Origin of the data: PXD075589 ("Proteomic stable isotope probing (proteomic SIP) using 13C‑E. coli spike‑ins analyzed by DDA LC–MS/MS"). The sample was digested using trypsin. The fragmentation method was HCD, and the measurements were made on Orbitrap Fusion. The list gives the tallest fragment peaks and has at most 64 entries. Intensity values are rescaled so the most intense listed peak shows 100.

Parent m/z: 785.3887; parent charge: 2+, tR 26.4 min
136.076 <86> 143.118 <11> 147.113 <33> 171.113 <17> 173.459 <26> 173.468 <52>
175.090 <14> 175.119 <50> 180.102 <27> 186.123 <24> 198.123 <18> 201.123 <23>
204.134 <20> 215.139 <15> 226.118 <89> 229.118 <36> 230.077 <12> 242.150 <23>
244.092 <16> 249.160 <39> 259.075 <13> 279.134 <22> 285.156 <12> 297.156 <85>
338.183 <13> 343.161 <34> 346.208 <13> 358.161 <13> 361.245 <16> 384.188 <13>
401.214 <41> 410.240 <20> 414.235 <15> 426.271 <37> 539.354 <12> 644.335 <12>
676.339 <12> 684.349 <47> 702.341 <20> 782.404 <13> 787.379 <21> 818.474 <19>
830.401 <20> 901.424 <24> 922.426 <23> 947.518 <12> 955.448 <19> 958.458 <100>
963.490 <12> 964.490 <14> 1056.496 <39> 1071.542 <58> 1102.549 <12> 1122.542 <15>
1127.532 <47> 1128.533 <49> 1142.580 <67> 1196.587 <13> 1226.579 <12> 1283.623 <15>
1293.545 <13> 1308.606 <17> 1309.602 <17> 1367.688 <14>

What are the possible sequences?
AMPQALGAQATEPER
Estimated confidence: almost certain
Other candidates: -

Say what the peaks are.
a(2)+ (175.090), y(1)+ (175.119), int ALG (242.150), int PQA (297.156), y(3)-NH3+ (384.188), y(3)+ (401.214), int PQAL (410.240), y(13)++ (684.349), y(6)+ (702.341), y(7)+ (830.401), y(9)+ (958.458), y(10)+ (1071.542), y(11)+ (1142.580), y(13)+ (1367.688)